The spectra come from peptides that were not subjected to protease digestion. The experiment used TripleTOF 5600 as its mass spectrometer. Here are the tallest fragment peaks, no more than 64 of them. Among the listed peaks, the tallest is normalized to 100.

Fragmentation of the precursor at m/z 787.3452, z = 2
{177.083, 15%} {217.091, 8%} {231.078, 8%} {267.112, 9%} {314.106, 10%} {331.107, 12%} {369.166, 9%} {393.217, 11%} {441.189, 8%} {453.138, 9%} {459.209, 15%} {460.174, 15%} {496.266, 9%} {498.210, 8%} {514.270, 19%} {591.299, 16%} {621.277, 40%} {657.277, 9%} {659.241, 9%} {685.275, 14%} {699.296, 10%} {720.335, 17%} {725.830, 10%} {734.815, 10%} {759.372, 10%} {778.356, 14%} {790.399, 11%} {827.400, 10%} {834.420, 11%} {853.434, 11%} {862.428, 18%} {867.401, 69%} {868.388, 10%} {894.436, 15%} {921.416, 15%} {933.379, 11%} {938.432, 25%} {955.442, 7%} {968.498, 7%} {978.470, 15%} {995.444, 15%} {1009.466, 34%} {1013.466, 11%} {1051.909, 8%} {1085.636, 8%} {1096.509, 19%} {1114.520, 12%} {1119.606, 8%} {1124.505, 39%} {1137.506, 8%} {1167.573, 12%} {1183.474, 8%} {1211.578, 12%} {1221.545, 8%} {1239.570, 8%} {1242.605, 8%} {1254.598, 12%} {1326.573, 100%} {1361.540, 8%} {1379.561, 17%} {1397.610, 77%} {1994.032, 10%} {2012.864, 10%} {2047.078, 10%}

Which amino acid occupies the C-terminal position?
Serine, symbol S.

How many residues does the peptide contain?
Residues: 14.

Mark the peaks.
868.388: y(8)
1114.520: y(10) +FV
460.174: b(4)
1009.466: b(8)
1124.505: b(9) +D
1326.573: b(11) +SD
1397.610: b(12) +A
699.296: b(12)^2+
734.815: b(13)^2+ +A
1096.509: y(10)-H2O
1379.561: b(12)-H2O

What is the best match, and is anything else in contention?
DDTQFVRFDSDAAS
Posterior probability: 0.99
Lower-ranked matches: n/a

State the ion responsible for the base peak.
Ion b(11) is the peak at m/z 1326.573: the first 11 residues (DDTQFVRFDSD), charge 1+.

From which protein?
HLA class I histocompatibility antigen, A alpha chain (HLA-A, P04439), residues 53 to 66; the same sequence is also encoded elsewhere (other genes: 2).

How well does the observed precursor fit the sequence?
Computed m/z 787.3419, giving +4.2 ppm error.